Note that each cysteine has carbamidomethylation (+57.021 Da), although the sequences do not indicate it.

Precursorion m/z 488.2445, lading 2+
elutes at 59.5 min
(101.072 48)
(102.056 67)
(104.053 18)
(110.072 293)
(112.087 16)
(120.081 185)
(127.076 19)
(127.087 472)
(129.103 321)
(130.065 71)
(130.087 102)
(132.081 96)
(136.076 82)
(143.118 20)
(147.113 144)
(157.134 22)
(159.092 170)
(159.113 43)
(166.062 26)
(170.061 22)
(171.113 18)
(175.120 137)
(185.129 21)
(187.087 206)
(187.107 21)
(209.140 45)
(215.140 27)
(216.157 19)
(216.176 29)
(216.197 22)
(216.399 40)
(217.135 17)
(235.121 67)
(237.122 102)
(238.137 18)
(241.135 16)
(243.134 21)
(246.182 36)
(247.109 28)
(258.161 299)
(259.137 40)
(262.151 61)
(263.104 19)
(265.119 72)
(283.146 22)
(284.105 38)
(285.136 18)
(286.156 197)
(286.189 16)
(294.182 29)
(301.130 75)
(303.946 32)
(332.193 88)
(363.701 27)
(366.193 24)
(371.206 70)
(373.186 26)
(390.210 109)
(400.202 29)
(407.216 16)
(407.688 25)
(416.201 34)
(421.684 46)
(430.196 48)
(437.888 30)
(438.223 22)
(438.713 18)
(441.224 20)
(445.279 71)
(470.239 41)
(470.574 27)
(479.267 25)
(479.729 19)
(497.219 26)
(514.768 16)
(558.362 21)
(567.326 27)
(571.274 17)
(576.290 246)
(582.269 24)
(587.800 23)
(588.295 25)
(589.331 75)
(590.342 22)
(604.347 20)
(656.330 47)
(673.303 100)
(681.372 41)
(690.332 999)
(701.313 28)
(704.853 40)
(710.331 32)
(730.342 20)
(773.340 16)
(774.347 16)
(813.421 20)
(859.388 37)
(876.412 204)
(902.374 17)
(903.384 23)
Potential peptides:
#1 VWNWQSR	high
Monoisotopic mass: 974.4722 Da; Precursor error: +2.3 ppm; Matched intensity: 39%; Backbone bonds with an ion: 6 of 6; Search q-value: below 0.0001; Organism: Mus musculus; Precursor neutral mass: 974.474 Da; Order taken from the database: none
What each peak is: 175.12 y1; 262.15 y2; 390.21 y3; 576.29 y4; 690.33 y5; 876.41 y6; 438.71 y6++; 286.16 b2; 400.20 b3; 373.19 y3-NH3; 673.30 y5-NH3; 859.39 y6-NH3; 430.20 y6-NH3++; 258.16 a2; 479.73 parent-NH3++; 101.07 imm Q; 112.09 imm R-NH3; 159.09 imm W

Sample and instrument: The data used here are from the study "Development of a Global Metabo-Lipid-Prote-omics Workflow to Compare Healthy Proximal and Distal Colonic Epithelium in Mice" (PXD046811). Sample organism: Mus musculus. Digestion protease: trypsin. The instrument was Q Exactive HF-X, and the fragmentation method was HCD.